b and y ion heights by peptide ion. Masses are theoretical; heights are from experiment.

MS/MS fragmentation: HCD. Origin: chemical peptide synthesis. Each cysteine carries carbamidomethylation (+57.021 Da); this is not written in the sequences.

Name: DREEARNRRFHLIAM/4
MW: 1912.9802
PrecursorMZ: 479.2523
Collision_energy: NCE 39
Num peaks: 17
150.058 100 y1
221.095 23 y2
272.135 7 b2
379.183 5 b6²⁺
395.206 4 b9³⁺
401.178 7 b3
436.204 4 b7²⁺
444.229 8 b10³⁺
462.263 9 y11³⁺
489.915 92 b11³⁺
505.277 3 y12³⁺
514.255 5 b8²⁺
527.610 65 b12³⁺
530.221 37 b4
565.305 27 b13³⁺
588.984 12 b14³⁺
734.369 4 b11²⁺

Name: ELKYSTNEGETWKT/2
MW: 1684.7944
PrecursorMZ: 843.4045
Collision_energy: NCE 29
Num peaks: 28
120.066 2 y1
243.134 16 b2
248.160 100 y2
371.229 26 b3
434.240 30 y3
534.292 62 b4
535.287 40 y4
576.264 2 b10²⁺
576.762 1 y10²⁺
621.324 13 b5
626.788 2 b11²⁺
664.330 6 y5
721.352 30 y6
722.341 82 y12²⁺
778.883 20 y13²⁺
783.875 11 b13²⁺
836.415 4 b7
850.394 11 y7
964.437 18 y8
965.457 12 b8
1022.479 4 b9
1065.485 28 y9
1151.521 12 b10
1152.517 90 y10
1252.569 13 b11
1315.580 91 y11
1438.649 12 b12
1443.675 14 y12

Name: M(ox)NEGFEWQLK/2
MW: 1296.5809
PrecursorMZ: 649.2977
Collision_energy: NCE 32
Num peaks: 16
147.113 42 y1
260.197 48 y2
262.086 89 b2
388.255 32 y3
391.128 46 b3
448.150 8 b4
574.335 63 y4
595.218 3 b5
703.377 48 y5
724.261 7 b6
850.446 27 y6
907.467 100 y7
910.340 2 b7
1036.510 37 y8
1038.399 1 b8
1150.553 16 y9

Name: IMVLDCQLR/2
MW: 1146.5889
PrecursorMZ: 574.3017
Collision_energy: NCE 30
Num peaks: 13
175.119 7 y1
245.132 59 b2
288.203 2 y2
344.200 16 b3
402.705 3 y6²⁺
416.262 3 y3
452.239 4 y7²⁺
517.760 2 y8²⁺
576.292 20 y4
691.319 47 y5
804.403 75 y6
903.472 100 y7
1034.512 20 y8

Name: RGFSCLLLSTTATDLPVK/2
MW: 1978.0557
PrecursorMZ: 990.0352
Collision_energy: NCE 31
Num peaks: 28
147.113 23 y1
246.181 6 y2
343.234 100 y3
456.318 40 y4
517.776 3 b9²⁺
571.345 5 y5
608.261 2 b5
654.342 1 b12²⁺
704.866 2 b13²⁺
721.345 5 b6
743.430 2 y7
762.380 5 b14²⁺
818.922 1 b15²⁺
834.429 12 b7
844.477 2 y8
867.448 1 b16²⁺
945.525 2 y9
947.513 19 b8
1032.557 5 y10
1034.545 7 b9
1135.593 6 b10
1145.641 2 y11
1236.641 3 b11
1307.678 3 b12
1408.725 3 b13
1523.752 57 b14
1636.836 31 b15
1832.958 2 b17

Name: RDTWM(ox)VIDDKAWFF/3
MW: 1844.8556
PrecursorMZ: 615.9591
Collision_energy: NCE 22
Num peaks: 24
166.086 95 y1
280.135 4 b4²⁺
313.155 40 y2
353.652 64 b5²⁺
373.183 5 b3
403.187 37 b6²⁺
459.729 17 b7²⁺
517.242 3 b8²⁺
521.256 10 y8²⁺
559.262 17 b4
644.308 3 y10²⁺
674.322 22 b11²⁺
698.366 3 y5
706.298 64 b5
767.361 88 b12²⁺
805.366 97 b6
813.393 16 y6
840.896 82 b13²⁺
918.450 35 b7
928.420 100 y7
1033.477 4 b8
1041.504 33 y8
1140.572 13 y9
1148.504 5 b9

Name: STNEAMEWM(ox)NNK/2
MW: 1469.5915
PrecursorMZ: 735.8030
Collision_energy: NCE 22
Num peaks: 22
147.113 8 y1
189.087 12 b2
261.156 12 y2
303.130 9 b3
375.199 23 y3
432.173 38 b4
503.210 40 b5
522.234 37 y4
634.250 25 b6
641.763 42 y10²⁺
692.287 6 y11²⁺
708.313 71 y5
763.293 24 b7
837.356 81 y6
949.372 10 b8
968.396 100 y7
1039.434 80 y8
1096.407 9 b9
1168.476 23 y9
1210.450 3 b10
1282.519 13 y10
1324.493 2 b11

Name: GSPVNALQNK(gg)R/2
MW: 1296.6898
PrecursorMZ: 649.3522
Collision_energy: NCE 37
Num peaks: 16
145.061 2 b2
175.119 10 y1
242.114 7 b3
341.182 3 b4
386.725 1 y5²⁺
417.257 6 y2
479.265 1 y7²⁺
526.262 2 b6
531.300 18 y3
577.325 6 y9²⁺
659.358 37 y4
772.442 47 y5
843.480 41 y6
957.522 100 y7
1056.591 23 y8
1153.644 5 y9

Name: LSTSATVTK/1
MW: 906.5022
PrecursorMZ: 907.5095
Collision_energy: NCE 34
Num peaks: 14
147.113 79 y1
201.123 36 b2
248.160 71 y2
302.171 24 b3
347.229 62 y3
389.203 11 b4
448.277 100 y4
460.240 32 b5
519.314 36 y5
561.288 40 b6
606.346 58 y6
660.356 21 b7
707.393 33 y7
794.425 18 y8

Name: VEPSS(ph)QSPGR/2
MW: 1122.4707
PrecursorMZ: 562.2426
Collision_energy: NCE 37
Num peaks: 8
175.119 10 y1
229.118 30 b2
329.193 41 y3
416.225 33 y4
448.187 100 y8²⁺
544.284 24 y5
711.282 13 y6
895.367 21 y8

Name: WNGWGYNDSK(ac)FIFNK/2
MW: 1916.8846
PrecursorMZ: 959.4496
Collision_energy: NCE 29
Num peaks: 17
147.113 9 y1
261.156 61 y2
301.130 36 b2
358.151 57 b3
408.224 97 y3
521.308 50 y4
601.252 7 b5
668.377 48 y5
780.878 10 y12²⁺
838.482 13 y6
925.514 25 y7
1040.541 32 y8
1154.584 61 y9
1317.647 30 y10
1374.669 100 y11
1560.748 7 y12
1617.770 36 y13

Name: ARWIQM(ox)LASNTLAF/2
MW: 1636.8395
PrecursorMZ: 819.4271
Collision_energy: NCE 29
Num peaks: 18
166.086 23 y1
228.146 10 b2
237.123 26 y2
350.207 5 y3
458.247 20 b7²⁺
493.766 20 b8²⁺
527.309 20 b4
537.282 7 b9²⁺
644.827 100 b11²⁺
655.367 24 b5
736.888 7 b13²⁺
802.403 27 b6
915.487 33 b7
986.524 65 b8
1073.556 17 b9
1187.599 14 b10
1288.647 22 b11
1401.731 10 b12

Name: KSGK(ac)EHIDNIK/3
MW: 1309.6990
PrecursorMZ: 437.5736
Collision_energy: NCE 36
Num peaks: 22
147.113 100 y1
216.134 4 b2
260.197 23 y2
273.156 2 b3
355.185 17 b6²⁺
370.208 11 y6²⁺
374.240 26 y3
443.261 2 b4
469.241 26 b8²⁺
489.267 51 y4
519.783 13 y8²⁺
526.262 15 b9²⁺
548.293 21 y9²⁺
572.304 6 b5
582.804 6 b10²⁺
591.809 32 y10²⁺
602.351 38 y5
709.363 28 b6
739.410 34 y6
822.447 2 b7
868.452 21 y7
1051.517 6 b9